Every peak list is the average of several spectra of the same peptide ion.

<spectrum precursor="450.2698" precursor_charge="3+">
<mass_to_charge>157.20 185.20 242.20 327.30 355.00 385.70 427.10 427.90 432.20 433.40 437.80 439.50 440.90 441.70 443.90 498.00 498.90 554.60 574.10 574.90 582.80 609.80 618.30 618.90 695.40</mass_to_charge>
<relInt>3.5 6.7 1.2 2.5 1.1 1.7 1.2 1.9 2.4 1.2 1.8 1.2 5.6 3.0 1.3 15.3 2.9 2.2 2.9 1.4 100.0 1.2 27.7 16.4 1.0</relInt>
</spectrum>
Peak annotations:
y11^2	582.80
y12^2	618.30
y9^2	498.00
b2	185.20
a2	157.20
y11-H2O^2	574.10
a4	327.30
y10^2	554.60
y6	695.40
Call: IAGLVSLIHNSPK
Estimated confidence: fairly confident, 90%
Modifications: none | Matched intensity: 78% | Order not fixed by the main ion series: V5-L7, I8-K13

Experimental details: The analysed material came from Schizosaccharomyces pombe. Fragmentation used: CID. Fragment tolerance: 0.5 m/z.